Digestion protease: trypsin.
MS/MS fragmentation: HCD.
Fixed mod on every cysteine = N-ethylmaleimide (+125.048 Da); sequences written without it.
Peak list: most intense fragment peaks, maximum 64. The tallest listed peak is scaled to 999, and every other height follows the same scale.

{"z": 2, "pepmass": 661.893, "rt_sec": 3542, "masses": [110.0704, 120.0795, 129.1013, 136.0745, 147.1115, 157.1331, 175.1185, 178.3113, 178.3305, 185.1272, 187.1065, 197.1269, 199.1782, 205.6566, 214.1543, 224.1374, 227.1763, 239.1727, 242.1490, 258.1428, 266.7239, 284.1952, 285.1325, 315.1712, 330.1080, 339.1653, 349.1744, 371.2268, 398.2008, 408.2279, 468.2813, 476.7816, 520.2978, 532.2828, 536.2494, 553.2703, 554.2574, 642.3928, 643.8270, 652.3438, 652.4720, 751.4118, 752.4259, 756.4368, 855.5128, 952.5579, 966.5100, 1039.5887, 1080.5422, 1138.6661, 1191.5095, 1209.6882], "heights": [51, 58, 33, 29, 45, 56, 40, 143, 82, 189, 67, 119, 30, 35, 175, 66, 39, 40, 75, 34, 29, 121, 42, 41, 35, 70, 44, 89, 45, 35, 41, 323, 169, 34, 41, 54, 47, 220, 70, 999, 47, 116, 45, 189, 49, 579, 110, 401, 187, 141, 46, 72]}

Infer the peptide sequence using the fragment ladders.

Converting the precursor at m/z 661.893 (2+) to neutral mass gives 1321.771 Da.

y series, read from the C-terminus, beginning at water plus a proton (19.018):
y1 175.1185: +156.1007 = R
y? 642.3928: +467.2743 = an unassigned stretch
y? 756.4368: +114.0440 = N
y? 855.5128: +99.0760 = V
y? 952.5579: +97.0451 = P
y? 1039.5887: +87.0308 = S
y? 1138.6661: +99.0774 = V
y? 1209.6882: +71.0221 = A
Mass difference, last y ion to MH+: 113.09 = L/I

The b series goes from the N-terminus, and its starting value is a proton (1.007):
b2 185.1272: +184.1199 = a gap that may be A + L/I (this step gives no order)
b3 284.1952: +99.0680 = V
b4 371.2268: +87.0316 = S
b5 468.2813: +97.0545 = P

Partial sequence: LAVSPVN{467.2743}R. I and L are not distinguished.

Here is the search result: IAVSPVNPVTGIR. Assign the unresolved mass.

The gap of 467.2743 is PVTGI, calculated 467.274.
The peptide's calculated mass is 1321.772 Da.

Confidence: 99%
Identified fragments: [(175.1185, "y1"), (642.3928, "y6"), (756.4368, "y7"), (855.5128, "y8"), (952.5579, "y9"), (476.7816, "y9²⁺"), (1039.5887, "y10"), (520.2978, "y10²⁺"), (1138.6661, "y11"), (1209.6882, "y12"), (185.1272, "b2"), (284.1952, "b3"), (371.2268, "b4"), (468.2813, "b5"), (157.1331, "a2"), (187.1065, "int VS"), (197.1269, "int PV"), (258.1428, "int AVS"), (398.2008, "int SPVN")]